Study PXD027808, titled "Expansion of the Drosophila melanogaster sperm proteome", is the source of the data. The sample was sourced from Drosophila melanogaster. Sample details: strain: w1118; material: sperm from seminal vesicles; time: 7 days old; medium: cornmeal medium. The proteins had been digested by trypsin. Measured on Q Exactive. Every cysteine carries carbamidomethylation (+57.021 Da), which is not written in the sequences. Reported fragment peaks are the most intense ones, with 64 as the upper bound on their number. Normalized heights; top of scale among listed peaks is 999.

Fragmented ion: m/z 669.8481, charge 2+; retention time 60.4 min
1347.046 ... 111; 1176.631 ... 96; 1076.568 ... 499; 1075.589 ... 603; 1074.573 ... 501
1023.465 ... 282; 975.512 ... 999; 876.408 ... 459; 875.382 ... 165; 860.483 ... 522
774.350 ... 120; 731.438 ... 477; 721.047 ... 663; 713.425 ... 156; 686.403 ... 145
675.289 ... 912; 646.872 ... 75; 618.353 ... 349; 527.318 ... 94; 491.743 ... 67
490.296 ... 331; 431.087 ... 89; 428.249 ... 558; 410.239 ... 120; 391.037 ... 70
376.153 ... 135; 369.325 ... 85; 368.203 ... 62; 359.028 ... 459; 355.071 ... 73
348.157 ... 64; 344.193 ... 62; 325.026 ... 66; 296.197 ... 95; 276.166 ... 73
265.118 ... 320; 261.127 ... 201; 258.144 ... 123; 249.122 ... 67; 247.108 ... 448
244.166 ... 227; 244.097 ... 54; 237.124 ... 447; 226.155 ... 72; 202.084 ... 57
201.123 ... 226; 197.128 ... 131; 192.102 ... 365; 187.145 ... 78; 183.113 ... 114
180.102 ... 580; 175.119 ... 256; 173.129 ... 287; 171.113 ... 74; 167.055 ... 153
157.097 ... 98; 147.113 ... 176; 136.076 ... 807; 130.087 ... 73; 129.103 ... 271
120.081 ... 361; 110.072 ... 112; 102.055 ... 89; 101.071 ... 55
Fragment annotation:
175.119: y1
276.166: y2
490.296: y4
618.353: y5
731.438: y6
860.483: y7
975.512: y8
1074.573: y9
265.118: b2
713.425: y6-18
247.108: b2-18
237.124: a2
101.071: imm(Q)
102.055: imm(E)
136.076: imm(Y)
Peptide: YTVDELQTITR
Estimated confidence: 99%
PTMs: none
Monoisotopic mass: 1337.6827 Da
Mass error: -0.8 ppm
Cleavages seen: 8 of 10
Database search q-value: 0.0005
Organism: Drosophila melanogaster
Residues whose order the peaks leave open: Y1-T2, T8-I9